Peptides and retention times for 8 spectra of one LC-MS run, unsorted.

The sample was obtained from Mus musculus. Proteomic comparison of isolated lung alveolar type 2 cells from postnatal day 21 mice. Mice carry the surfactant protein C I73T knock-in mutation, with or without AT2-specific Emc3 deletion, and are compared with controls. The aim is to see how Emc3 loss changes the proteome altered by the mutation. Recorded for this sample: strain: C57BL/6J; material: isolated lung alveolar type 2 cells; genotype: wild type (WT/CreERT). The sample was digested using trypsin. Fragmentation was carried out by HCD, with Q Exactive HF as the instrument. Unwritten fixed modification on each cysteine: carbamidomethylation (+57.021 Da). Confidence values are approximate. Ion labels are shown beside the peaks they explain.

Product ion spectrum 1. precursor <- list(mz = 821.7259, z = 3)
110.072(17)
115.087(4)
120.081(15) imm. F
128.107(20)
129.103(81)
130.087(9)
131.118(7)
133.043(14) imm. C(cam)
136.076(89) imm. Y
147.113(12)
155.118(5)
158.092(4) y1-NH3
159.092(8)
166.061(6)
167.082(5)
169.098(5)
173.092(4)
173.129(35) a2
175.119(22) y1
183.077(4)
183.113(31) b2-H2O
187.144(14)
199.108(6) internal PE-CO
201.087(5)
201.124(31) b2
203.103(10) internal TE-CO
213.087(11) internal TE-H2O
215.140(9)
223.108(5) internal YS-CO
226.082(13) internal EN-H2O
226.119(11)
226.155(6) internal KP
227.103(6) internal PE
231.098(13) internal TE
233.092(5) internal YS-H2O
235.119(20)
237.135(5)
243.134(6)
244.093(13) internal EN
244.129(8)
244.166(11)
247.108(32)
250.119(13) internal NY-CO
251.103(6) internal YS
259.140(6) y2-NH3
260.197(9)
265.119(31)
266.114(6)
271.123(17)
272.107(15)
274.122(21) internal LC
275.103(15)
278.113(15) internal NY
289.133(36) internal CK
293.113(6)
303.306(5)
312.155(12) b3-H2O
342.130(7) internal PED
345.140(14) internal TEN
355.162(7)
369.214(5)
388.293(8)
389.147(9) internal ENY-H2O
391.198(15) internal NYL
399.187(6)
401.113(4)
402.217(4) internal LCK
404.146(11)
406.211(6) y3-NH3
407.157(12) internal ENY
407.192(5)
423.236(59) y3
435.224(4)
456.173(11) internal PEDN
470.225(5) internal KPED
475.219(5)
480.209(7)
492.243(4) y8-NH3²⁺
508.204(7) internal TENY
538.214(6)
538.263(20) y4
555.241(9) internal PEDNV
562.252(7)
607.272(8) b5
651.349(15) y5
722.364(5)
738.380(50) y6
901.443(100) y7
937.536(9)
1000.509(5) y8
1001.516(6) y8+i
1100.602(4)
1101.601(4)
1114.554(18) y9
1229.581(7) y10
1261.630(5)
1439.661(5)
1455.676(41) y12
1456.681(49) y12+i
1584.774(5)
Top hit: VTENYLCKPEDNVYSIDFTR
Match confidence: 99%
tR = 97.5 min

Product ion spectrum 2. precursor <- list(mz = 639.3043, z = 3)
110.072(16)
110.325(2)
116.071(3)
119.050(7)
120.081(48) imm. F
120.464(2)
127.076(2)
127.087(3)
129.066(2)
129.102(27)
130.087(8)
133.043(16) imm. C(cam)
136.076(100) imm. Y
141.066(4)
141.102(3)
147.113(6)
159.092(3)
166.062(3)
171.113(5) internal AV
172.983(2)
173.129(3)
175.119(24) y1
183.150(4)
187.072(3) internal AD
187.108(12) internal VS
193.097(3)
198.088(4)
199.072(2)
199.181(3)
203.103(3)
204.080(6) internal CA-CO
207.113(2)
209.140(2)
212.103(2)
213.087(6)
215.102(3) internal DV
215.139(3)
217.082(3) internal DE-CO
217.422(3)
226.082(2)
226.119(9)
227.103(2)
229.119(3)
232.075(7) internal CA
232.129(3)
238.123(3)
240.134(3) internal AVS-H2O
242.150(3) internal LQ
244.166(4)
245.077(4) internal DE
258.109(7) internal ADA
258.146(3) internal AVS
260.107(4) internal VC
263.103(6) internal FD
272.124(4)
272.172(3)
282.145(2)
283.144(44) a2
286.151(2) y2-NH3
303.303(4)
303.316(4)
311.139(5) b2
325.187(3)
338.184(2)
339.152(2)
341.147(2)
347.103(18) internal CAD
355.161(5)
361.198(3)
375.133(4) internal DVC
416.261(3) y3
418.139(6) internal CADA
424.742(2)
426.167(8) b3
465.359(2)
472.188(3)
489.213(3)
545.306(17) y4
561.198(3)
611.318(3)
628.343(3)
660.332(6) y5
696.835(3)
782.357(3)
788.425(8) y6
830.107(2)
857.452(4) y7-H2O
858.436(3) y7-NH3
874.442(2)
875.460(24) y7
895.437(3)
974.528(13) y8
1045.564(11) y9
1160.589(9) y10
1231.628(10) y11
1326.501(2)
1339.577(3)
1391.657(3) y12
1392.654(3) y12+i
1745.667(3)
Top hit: YFDVCADAVSKDELQR
Match confidence: 99%
tR = 74.1 min

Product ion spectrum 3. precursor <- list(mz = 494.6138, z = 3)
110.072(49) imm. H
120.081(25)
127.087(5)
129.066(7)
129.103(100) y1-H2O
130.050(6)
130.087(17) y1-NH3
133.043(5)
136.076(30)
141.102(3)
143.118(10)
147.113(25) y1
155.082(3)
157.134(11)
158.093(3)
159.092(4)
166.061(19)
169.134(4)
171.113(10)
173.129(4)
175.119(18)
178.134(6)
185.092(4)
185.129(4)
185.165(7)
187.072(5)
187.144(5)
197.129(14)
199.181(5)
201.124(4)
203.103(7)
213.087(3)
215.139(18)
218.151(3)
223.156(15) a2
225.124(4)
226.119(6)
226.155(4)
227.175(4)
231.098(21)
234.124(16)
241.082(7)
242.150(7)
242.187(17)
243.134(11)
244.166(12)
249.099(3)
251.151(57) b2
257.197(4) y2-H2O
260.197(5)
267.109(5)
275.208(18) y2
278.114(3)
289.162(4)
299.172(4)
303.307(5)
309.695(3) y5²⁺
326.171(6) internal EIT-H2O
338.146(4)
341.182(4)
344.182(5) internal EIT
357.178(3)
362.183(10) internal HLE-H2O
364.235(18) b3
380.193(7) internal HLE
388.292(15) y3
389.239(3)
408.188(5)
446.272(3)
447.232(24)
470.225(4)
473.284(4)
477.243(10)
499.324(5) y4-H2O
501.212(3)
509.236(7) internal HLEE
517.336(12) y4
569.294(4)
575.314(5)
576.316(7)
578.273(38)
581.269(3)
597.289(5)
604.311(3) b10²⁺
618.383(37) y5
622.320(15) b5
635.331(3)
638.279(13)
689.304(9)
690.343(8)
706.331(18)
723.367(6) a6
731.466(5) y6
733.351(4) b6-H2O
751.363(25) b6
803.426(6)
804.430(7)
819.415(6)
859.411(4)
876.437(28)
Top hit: IHLEEEITELKK
Match confidence: 99%
tR = 65.5 min

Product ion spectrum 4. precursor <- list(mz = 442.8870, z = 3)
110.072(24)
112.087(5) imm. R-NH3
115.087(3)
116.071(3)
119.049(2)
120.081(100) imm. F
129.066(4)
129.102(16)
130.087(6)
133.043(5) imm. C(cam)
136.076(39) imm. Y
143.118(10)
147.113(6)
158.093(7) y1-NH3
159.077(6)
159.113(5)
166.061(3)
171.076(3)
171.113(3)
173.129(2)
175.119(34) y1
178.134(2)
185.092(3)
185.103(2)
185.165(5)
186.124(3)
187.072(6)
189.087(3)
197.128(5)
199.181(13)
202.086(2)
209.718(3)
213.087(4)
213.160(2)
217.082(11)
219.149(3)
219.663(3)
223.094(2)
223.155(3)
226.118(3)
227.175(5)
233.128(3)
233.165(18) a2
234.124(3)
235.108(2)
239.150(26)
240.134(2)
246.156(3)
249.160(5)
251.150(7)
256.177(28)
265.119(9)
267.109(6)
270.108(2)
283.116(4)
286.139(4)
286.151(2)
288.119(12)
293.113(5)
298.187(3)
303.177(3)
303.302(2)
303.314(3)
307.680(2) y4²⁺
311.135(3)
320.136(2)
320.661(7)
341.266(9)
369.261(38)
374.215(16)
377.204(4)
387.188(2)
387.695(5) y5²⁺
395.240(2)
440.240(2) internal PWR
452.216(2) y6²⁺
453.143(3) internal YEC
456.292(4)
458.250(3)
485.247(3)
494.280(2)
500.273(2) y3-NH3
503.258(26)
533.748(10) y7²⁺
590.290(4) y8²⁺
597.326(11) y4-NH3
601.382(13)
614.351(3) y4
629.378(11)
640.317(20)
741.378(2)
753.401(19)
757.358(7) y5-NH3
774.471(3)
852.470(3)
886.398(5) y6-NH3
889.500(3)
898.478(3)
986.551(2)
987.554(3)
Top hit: FLYECPWRR
Match confidence: 99%
Looks chimeric with: VRLPYTDAVLHEAQR, 4+, precursor 442.74. Ions: b2 = 256.177 | y2 = 303.177 | b3 = 369.261 | y3 = 374.215 | y4 = 503.258 | b5 = 629.378 | y5 = 640.317 | y6 = 753.401 | y7 = 852.470
tR = 74.7 min

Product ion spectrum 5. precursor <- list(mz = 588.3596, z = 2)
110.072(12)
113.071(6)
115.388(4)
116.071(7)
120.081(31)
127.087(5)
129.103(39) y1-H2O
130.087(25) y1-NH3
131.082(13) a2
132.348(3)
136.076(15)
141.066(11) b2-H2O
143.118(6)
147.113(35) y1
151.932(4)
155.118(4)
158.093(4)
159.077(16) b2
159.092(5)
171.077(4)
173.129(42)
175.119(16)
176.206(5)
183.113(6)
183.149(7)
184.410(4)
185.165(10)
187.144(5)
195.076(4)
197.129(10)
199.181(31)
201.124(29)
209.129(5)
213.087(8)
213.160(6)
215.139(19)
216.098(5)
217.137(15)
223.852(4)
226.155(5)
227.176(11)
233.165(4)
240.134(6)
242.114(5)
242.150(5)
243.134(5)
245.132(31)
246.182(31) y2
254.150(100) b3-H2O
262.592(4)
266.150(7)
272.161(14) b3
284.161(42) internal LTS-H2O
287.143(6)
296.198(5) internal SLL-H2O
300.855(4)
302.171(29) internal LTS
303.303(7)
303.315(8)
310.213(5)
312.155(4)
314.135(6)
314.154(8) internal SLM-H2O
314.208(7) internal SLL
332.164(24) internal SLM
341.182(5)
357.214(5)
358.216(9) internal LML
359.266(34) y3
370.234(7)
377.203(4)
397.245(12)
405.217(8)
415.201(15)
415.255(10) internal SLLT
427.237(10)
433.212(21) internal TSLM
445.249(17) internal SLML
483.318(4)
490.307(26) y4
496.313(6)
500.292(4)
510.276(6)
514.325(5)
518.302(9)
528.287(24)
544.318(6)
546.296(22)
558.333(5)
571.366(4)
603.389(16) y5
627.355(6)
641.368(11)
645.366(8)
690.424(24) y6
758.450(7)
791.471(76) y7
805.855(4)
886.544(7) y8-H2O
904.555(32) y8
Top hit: ASLLTSLMLVK
Match confidence: 99%
tR = 108.0 min

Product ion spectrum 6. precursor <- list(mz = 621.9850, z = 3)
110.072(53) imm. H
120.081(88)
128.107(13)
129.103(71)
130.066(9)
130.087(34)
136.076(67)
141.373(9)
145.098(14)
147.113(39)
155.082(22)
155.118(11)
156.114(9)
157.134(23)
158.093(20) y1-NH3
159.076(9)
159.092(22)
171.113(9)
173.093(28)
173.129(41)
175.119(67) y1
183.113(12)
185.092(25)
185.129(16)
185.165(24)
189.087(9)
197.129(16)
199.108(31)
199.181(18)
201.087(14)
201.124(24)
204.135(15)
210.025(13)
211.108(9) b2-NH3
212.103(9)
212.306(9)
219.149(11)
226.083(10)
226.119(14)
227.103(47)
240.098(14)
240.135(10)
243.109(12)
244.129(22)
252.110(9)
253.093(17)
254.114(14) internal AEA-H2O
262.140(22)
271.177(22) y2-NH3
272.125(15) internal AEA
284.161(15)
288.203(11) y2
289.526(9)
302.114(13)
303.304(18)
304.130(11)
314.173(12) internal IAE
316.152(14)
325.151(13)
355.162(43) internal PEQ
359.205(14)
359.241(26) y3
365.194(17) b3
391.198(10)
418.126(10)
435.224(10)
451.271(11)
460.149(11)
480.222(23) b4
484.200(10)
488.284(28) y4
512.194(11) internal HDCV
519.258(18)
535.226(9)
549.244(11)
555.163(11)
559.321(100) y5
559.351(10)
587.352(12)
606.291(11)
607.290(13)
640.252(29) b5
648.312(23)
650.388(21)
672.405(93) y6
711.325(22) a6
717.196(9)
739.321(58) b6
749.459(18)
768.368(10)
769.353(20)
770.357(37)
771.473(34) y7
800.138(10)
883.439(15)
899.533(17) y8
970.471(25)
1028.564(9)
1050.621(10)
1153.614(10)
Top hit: INHDCVPEQVIAEAIR
Match confidence: 99%
tR = 101.1 min

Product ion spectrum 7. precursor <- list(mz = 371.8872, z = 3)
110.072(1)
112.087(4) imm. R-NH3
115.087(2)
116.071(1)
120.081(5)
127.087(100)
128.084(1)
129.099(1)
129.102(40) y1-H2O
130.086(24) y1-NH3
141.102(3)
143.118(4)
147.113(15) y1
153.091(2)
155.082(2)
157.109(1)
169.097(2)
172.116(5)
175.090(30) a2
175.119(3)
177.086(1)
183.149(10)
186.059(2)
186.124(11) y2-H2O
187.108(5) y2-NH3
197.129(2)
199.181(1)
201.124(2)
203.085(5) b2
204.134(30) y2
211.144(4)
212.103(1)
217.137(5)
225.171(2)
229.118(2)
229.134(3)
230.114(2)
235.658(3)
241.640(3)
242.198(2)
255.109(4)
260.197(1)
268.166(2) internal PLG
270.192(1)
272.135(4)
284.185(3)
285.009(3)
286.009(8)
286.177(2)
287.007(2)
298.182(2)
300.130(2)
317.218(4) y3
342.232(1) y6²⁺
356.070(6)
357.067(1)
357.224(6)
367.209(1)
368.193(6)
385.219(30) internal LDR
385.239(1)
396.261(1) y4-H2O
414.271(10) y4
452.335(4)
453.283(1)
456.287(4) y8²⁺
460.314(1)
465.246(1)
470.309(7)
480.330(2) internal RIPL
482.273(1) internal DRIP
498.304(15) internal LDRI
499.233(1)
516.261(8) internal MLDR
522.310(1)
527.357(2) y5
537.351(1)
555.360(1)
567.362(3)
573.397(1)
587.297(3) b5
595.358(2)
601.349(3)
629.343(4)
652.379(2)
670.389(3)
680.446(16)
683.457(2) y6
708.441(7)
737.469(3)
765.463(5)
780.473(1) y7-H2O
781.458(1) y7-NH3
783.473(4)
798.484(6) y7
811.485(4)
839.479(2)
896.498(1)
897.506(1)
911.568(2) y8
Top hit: AMLDRIPLGK
Match confidence: 99%
tR = 68.3 min

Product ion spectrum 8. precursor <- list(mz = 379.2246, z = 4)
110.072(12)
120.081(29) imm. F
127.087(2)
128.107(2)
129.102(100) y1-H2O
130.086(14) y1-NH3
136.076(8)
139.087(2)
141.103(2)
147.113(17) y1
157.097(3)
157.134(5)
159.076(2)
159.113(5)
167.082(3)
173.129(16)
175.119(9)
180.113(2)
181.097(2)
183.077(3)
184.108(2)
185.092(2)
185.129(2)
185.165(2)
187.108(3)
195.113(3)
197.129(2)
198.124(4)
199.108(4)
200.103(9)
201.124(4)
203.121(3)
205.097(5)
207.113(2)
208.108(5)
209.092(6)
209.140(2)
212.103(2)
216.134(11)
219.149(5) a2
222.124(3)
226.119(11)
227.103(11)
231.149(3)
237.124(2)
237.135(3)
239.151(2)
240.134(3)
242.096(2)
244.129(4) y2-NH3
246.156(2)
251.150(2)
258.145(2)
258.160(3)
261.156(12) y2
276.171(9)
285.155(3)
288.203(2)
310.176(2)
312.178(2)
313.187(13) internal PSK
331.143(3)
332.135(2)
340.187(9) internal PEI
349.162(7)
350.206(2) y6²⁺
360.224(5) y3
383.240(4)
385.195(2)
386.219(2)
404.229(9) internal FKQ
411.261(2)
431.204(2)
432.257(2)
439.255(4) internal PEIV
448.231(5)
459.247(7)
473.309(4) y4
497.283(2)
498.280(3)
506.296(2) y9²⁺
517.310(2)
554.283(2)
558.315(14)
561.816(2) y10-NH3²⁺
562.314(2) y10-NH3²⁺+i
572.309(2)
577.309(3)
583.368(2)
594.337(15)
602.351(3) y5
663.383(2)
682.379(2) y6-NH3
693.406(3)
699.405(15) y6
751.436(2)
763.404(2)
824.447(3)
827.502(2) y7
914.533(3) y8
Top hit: VFKQPSKPEIVNK
Match confidence: 99%
tR = 26.2 min